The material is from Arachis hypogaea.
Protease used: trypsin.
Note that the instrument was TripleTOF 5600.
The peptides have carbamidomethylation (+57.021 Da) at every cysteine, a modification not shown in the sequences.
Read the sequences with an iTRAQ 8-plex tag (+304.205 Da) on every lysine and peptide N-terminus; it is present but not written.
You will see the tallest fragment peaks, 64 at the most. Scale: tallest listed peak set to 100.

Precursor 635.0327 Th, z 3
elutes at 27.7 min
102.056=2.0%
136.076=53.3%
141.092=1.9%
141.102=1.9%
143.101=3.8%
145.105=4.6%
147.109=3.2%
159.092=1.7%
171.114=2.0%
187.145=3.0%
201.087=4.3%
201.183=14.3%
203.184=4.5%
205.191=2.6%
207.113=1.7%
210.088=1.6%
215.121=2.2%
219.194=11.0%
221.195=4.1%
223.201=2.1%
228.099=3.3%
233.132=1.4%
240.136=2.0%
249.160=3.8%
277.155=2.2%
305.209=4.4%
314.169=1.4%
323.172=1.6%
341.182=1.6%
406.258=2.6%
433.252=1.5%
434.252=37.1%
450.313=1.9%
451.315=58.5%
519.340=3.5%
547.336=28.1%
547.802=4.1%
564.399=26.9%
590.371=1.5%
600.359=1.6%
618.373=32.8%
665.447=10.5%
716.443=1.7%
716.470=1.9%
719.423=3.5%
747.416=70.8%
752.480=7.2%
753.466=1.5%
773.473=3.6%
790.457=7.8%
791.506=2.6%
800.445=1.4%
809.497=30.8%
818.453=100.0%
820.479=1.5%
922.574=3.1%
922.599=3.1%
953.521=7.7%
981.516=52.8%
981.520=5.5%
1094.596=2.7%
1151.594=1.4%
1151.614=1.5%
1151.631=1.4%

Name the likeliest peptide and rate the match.
EIAEAYLGSTIK
Est. probability: 0.99
Not ruled out: -

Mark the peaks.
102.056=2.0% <E immonium>
136.076=53.3% <Y immonium>
141.092=1.9% <unassigned>
141.102=1.9% <unassigned>
143.101=3.8% <unassigned>
145.105=4.6% <unassigned>
147.109=3.2% <unassigned>
159.092=1.7% <unassigned>
171.114=2.0% <LG internal>
187.145=3.0% <unassigned>
201.087=4.3% <AE internal>
201.183=14.3% <unassigned>
203.184=4.5% <unassigned>
205.191=2.6% <unassigned>
207.113=1.7% <unassigned>
210.088=1.6% <unassigned>
215.121=2.2% <unassigned>
219.194=11.0% <unassigned>
221.195=4.1% <unassigned>
223.201=2.1% <unassigned>
228.099=3.3% <unassigned>
233.132=1.4% <unassigned>
240.136=2.0% <unassigned>
249.160=3.8% <YL-CO internal>
277.155=2.2% <YL internal>
305.209=4.4% <whole tag>
314.169=1.4% <IAE internal>
323.172=1.6% <unassigned>
341.182=1.6% <unassigned>
406.258=2.6% <a1>
433.252=1.5% <unassigned>
434.252=37.1% <b1>
450.313=1.9% <unassigned>
451.315=58.5% <y1>
519.340=3.5% <a2>
547.336=28.1% <b2>
547.802=4.1% <unassigned>
564.399=26.9% <y2>
590.371=1.5% <a3>
600.359=1.6% <b3-H2O>
618.373=32.8% <b3>
665.447=10.5% <y3>
716.443=1.7% <unassigned>
716.470=1.9% <unassigned>
719.423=3.5% <a4>
747.416=70.8% <b4>
752.480=7.2% <y4>
753.466=1.5% <unassigned>
773.473=3.6% <unassigned>
790.457=7.8% <a5>
791.506=2.6% <unassigned>
800.445=1.4% <b5-H2O>
809.497=30.8% <y5>
818.453=100.0% <b5>
820.479=1.5% <unassigned>
922.574=3.1% <unassigned>
922.599=3.1% <unassigned>
953.521=7.7% <a6>
981.516=52.8% <unassigned>
981.520=5.5% <b6>
1094.596=2.7% <b7>
1151.594=1.4% <unassigned>
1151.614=1.5% <unassigned>
1151.631=1.4% <b8>